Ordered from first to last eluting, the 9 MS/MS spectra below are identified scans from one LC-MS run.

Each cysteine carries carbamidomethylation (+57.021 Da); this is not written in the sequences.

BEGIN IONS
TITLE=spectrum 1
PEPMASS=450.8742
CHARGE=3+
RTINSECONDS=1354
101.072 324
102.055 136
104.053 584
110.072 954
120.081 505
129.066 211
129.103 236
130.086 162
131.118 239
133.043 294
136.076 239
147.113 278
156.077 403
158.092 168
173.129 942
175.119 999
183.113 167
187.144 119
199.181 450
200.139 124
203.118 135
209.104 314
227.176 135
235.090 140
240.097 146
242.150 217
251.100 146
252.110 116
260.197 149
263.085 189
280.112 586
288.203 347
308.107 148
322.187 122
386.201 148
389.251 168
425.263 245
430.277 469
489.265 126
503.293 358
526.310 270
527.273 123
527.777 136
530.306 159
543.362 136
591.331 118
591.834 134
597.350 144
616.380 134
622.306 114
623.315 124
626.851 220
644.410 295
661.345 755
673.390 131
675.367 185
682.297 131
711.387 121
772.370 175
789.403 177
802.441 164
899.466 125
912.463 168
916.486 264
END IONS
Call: CFMSNNATHLR
Estimated confidence: 0.99
What each peak is:
104.05: imm(M)
110.07: imm(H)
120.08: imm(F)
133.04: a1
158.09: y1-17
175.12: y1
280.11: a2
288.20: y2
308.11: b2
425.26: y3
526.31: y4
597.35: y5
711.39: y6
912.46: y8
Likely co-fragmented peptide: ILAHNGEINTLR, 3+, precursor 450.92. Ions: b2 227.18, y3 389.25, y4 503.29, y5 616.38, y7 802.44, y8 916.49

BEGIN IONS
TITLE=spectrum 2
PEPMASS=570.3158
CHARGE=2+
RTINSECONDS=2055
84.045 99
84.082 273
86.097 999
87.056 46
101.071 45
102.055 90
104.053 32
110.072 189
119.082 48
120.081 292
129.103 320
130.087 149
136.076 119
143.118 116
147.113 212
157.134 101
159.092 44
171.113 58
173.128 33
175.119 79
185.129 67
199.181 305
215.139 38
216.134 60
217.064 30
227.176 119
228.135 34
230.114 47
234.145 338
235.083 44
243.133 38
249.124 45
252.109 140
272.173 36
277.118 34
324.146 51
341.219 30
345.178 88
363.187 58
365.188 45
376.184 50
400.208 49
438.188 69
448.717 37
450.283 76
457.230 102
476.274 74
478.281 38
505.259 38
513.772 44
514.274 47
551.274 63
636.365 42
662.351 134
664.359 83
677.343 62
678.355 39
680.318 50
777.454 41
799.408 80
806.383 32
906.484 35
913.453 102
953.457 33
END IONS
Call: LLNHWLESK
Estimated confidence: 0.99
What each peak is:
84.05: imm(E-18)
84.08: imm(K-17)
86.10: imm(L/I)
87.06: imm(N)
102.06: imm(E)
110.07: imm(H)
129.10: y1-18
130.09: y1-17
147.11: y1
159.09: imm(W)
199.18: a2
215.14: int(LE-28)
216.13: y2-18
227.18: b2
228.14: int(LN)
234.15: y2
243.13: int(LE)
252.11: int(NH)
324.15: int(HW)
341.22: b3
345.18: y3-18
363.19: y3
400.21: y6^2
438.19: int(NHW)
448.72: y7-17^2
450.28: a4
457.23: y7^2
476.27: y4
478.28: b4
505.26: y8-17^2
513.77: y8^2
514.27: y8^2+i
551.27: int(LNHW)
636.37: a5
662.35: y5
664.36: b5
799.41: y6
906.48: b7
913.45: y7

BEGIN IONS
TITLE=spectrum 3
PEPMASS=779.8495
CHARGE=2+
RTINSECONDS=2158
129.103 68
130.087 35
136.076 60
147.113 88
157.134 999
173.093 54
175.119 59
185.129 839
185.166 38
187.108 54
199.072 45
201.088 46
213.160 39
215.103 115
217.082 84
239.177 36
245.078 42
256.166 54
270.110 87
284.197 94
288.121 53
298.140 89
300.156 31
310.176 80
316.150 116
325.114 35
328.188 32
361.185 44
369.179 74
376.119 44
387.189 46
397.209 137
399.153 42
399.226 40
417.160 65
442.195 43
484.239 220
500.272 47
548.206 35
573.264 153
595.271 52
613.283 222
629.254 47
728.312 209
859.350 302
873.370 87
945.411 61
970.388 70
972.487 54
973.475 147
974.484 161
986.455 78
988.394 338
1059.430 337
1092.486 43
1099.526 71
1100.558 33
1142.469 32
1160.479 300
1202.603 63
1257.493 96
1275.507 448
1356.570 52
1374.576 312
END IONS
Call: AIVDTAEMDESSYK
Estimated confidence: 0.99
What each peak is:
129.10: y1-18
130.09: y1-17
136.08: imm(Y)
147.11: y1
157.13: a2
173.09: int(TA)
185.13: b2
185.17: int(IV-28)
187.11: int(VD-28)
199.07: int(DT-18)
201.09: int(AE)
213.16: int(IV)
215.10: int(VD)
217.08: int(DT)
245.08: int(DE)
270.11: int(DTA-18)
284.20: b3
288.12: int(DTA)
298.14: int(VDT-18)
310.18: y2
316.15: int(VDT)
328.19: int(IVD)
376.12: int(EMD)
387.19: int(VDTA)
397.21: y3
399.23: b4
417.16: int(DTAE)
484.24: y4
500.27: b5
595.27: y5-18
613.28: y5
629.25: y11-18^2
728.31: y6
859.35: y7
970.39: y8-18
988.39: y8
1059.43: y9
1142.47: y10-18
1160.48: y10
1257.49: y11-18
1275.51: y11
1356.57: y12-18
1374.58: y12

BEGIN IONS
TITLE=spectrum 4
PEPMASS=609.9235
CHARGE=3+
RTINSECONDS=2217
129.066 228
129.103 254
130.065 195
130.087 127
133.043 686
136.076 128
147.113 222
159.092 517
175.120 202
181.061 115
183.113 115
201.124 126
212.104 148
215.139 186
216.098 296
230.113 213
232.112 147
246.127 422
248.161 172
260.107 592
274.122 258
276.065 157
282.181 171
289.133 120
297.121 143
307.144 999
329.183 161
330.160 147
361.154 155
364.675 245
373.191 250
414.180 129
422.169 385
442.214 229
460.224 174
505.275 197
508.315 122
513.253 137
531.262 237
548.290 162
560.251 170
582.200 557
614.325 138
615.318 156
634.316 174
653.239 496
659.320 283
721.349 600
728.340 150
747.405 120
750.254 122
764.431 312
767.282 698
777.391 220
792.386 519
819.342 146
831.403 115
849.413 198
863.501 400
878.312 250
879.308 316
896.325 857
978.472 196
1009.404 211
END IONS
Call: VCLSAQCIENACDCK
Estimated confidence: 0.99
What each peak is:
129.10: y1-18
130.09: y1-17
133.04: imm(C(cam))
147.11: y1
183.11: int(LS-18)
201.12: int(LS)
232.11: a2
246.13: int(CL-28)
260.11: b2
274.12: int(CL)
276.07: int(CD)
289.13: y2-18
307.14: y2
361.15: int(CLS)
373.19: b3
422.17: y3
442.21: b4-18
460.22: b4
513.25: b5-18
531.26: b5
582.20: y4
653.24: y5
659.32: b6
750.25: y6-17
767.28: y6
819.34: b7
878.31: y7-18
896.33: y7
1009.40: y8
Likely co-fragmented peptide: GATQVQQFLTK, 2+, precursor 610.84. Ions: b2 129.07, b3 230.11, y2 248.16, y4 508.32, y6 764.43, y7 863.50

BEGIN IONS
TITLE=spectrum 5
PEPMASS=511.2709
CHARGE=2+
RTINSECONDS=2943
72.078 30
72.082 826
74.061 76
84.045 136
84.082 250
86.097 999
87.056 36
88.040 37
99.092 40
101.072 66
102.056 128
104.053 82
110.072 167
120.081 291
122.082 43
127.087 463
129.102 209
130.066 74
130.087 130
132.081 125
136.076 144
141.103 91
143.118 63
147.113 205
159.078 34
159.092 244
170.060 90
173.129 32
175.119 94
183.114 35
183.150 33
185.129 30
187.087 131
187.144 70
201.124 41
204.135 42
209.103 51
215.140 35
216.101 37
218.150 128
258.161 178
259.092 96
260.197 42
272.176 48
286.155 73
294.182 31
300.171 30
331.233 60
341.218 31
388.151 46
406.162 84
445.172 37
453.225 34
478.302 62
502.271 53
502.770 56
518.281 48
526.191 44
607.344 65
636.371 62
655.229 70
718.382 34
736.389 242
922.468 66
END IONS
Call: VWEEFLAK
Estimated confidence: 0.99
What each peak is:
72.08: imm(V)
84.05: imm(E-18)
84.08: imm(K-17)
86.10: imm(L/I)
102.06: imm(E)
120.08: imm(F)
129.10: y1-18
130.09: y1-17
147.11: y1
159.09: imm(W)
185.13: int(LA)
201.12: y2-17
218.15: y2
258.16: a2
259.09: int(EE)
286.16: b2
331.23: y3
388.15: int(EEF-18)
406.16: int(EEF)
445.17: int(WEE)
453.23: y7-17^2
478.30: y4
502.27: parent-18^2
502.77: parent-18^2+i
607.34: y5
718.38: y6-18
736.39: y6
922.47: y7

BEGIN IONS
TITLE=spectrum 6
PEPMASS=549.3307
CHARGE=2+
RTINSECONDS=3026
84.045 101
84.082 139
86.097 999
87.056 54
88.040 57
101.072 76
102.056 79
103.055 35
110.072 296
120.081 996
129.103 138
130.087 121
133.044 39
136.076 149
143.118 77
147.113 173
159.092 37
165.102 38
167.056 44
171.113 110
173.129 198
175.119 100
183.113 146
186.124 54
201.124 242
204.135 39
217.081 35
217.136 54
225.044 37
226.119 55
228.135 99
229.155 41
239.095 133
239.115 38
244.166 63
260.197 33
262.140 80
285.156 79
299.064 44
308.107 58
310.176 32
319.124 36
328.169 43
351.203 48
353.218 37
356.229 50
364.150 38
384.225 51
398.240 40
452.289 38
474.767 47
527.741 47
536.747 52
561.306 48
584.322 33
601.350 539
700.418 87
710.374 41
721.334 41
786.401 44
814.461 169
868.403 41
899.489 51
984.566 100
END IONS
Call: IGLNVPMVVR
Estimated confidence: 0.99
What each peak is:
86.10: imm(L/I)
87.06: imm(N)
143.12: a2
171.11: b2
175.12: y1
285.16: int(GLN)
328.17: int(VPM)
356.23: y3-17
384.23: int(GLNV)
398.24: b4
584.32: y5-17
601.35: y5
700.42: y6
814.46: y7
984.57: y9

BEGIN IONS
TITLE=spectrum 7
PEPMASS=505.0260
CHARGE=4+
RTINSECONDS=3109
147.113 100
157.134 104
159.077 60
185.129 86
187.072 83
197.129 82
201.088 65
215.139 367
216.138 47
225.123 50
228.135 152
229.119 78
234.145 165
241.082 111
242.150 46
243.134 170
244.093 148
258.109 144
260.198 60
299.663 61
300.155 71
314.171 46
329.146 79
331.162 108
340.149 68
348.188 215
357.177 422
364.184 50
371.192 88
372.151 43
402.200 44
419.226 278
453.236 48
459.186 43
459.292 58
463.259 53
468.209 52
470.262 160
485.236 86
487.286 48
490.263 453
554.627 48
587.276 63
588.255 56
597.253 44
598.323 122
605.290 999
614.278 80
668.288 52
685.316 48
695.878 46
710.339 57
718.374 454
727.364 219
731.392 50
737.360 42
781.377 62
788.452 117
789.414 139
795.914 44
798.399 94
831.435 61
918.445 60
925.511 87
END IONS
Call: LELAEAHNTIHSLEAQLK
Estimated confidence: 0.99
What each peak is:
147.11: y1
215.14: a2
225.12: b2-18
243.13: b2
260.20: y2
459.29: y4
463.26: y8^2
554.63: y15^3
695.88: y12^2
731.39: y13^2
788.45: y7
795.91: y14^2
831.44: y15^2
925.51: y8
Likely co-fragmented peptide: INELQEALDAANSK, 3+, precursor 505.93. Ions: b2 228.14, y2 234.15, y3 348.19, b3 357.18, y4 419.23, b4 470.26, y5 490.26, b5 598.32, y6 605.29, y7 718.37, b6 727.36, y8 789.41, b7 798.40

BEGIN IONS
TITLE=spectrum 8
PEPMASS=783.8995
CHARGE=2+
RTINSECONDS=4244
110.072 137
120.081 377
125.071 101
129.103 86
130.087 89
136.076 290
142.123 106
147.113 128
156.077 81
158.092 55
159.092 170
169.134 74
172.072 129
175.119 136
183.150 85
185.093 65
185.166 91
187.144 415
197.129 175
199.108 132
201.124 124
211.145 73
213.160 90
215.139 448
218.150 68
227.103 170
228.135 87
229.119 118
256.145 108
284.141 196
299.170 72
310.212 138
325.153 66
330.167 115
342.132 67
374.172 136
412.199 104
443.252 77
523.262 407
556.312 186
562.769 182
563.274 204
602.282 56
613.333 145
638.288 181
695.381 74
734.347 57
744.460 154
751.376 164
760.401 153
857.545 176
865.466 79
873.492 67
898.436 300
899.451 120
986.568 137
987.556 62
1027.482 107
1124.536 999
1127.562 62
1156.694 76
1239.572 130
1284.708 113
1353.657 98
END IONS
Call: LTLDPEFLDSFNR
Estimated confidence: 0.99
What each peak is:
120.08: imm(F)
158.09: y1-17
175.12: y1
187.14: a2
197.13: b2-18
199.11: int(PE-28)
201.12: int(LD-28)
215.14: b2
227.10: int(PE)
229.12: int(LD)
310.21: b3-18
330.17: int(TLD)
342.13: int(DPE)
374.17: int(PEF)
443.25: b4
523.26: y4
562.77: y9^2
563.27: y9^2+i
602.28: int(PEFLD)
638.29: y5
734.35: y6-17
751.38: y6
898.44: y7
1027.48: y8
1124.54: y9
1239.57: y10

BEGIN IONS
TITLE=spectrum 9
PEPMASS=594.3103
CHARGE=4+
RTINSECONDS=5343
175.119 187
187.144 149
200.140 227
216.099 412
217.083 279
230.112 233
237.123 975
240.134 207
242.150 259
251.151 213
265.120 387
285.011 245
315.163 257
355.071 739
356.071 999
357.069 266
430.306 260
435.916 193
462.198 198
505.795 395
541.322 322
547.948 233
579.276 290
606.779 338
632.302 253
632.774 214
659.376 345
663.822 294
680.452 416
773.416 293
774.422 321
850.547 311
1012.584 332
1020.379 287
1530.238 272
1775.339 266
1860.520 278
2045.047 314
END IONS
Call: TYSQVATDAENLACGLLHLGLK
Estimated confidence: 0.90
What each peak is:
237.12: a2
265.12: b2
430.31: y4
462.20: b4-18
505.80: y9^2
541.32: y10^2
579.28: b5
632.30: b6-18
680.45: y6
850.55: y8

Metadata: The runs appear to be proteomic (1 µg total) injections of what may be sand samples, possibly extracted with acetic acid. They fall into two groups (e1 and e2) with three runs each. Proteolytic enzyme: trypsin. Precursors were fragmented using HCD.